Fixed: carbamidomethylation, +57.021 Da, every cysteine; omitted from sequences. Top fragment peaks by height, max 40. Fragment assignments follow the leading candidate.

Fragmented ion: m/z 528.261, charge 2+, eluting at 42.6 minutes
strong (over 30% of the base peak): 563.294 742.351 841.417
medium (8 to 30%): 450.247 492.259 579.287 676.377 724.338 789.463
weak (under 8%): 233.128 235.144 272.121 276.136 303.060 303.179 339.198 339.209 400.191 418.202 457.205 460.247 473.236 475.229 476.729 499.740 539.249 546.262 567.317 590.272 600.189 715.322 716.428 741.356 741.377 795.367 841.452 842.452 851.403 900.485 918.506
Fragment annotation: y_2 +QR at 303.179, y_3 +F at 450.247, y_4 +Q[Deamidated] at 579.287, y_5 +Y at 742.351, y_6 +V at 841.417, internal FQ at 276.136, internal VYQ[Deamidated]F at 539.249
Candidates, best first:
1. DVVYQ[Deamidated]FQR - 99%
Mods: deamidation on Q5
Formula: C48H70N12O15
Calculated monoisotopic mass: 1054.5084 Da
Matched intensity: 50%
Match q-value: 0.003
From protein: Lipocalin-like domain-containing protein (SAMN05444388_103242, A0A1M5KWN4)
Species: Flavobacterium johnsoniae

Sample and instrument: The sample material stems from Flavobacterium johnsoniae. Experimental condition: medium: CYE medium. The protease here was trypsin. MS/MS acquired on timsTOF Pro.